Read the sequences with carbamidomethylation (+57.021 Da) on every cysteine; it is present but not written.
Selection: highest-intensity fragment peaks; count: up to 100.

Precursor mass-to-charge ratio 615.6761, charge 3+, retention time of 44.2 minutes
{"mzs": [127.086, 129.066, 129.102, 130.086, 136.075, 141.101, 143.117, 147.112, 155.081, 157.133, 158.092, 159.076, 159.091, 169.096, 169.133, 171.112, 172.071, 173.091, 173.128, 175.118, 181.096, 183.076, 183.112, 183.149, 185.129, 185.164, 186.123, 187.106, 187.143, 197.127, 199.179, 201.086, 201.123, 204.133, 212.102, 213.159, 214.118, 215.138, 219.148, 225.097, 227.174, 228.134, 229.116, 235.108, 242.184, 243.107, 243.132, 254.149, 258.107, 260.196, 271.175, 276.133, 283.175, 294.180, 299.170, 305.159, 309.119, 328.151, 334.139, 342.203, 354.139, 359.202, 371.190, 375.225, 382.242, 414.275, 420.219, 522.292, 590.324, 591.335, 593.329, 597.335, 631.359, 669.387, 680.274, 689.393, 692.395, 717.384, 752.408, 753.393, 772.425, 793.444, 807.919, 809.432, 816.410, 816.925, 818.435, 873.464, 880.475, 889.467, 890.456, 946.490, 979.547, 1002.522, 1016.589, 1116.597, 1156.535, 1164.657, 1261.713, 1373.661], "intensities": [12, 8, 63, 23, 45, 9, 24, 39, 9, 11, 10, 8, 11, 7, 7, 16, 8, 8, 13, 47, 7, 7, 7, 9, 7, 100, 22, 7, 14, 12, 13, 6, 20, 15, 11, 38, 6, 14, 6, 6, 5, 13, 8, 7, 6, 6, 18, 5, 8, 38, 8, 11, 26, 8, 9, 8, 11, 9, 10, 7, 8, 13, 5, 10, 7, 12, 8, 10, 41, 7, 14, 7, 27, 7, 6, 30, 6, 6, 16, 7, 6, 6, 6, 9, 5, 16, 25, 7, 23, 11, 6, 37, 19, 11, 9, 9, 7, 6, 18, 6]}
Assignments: 129.102 -> y1-H2O+ | 130.086 -> y1-NH3+ | 147.112 -> y1+ | 185.164 -> a2+ | 213.159 -> b2+ | 242.184 -> y2-H2O+ | 243.107 -> internal AGN | 258.107 -> internal EAG | 260.196 -> y2+ | 283.175 -> internal PGK | 334.139 -> internal AFD | 342.203 -> b3+ | 371.190 -> internal LEAG | 375.225 -> y3+ | 382.242 -> internal PGKV | 522.292 -> y4+ | 593.329 -> y5+ | 631.359 -> y12++ | 692.395 -> y6+ | 752.408 -> y15++ | 793.444 -> y7+ | 807.919 -> y16-H2O++ | 816.925 -> y16++ | 873.464 -> y17++ | 880.475 -> y8+ | 979.547 -> y9+ | 1164.657 -> y11+ | 1261.713 -> y12+
Assignment: VLEAGNPGKVSTVAFDIK (99%)
PTMs: none; Formula: C83H137N21O26; Precursor mass error: +1.1 ppm; Explained intensity: 40%; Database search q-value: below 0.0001; Source protein: Iron starvation induced protein (ISIP1, B7GA90); Position in protein: 342-359; Measured neutral mass: 1844.006 Da; Residues whose order the peaks leave open: A4-N6, G8-K9
Apparently also in the isolation window: LGLGAEVGISTGR, charge 2, m/z 615.35; its peaks: 171.112 -> b2+ | 175.118 -> y1+ | 420.219 -> y4+ | 590.324 -> y6+ | 689.393 -> y7+ | 818.435 -> y8+ | 889.467 -> y9+ | 946.490 -> y10+ | 1116.597 -> y12+

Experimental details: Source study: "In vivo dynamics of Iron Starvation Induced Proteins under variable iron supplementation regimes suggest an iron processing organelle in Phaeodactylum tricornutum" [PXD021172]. Sample: Phaeodactylum tricornutum. Sample conditions: material: cells. The protein sample was treated with trypsin for digestion. Acquisition instrument: Q Exactive Plus.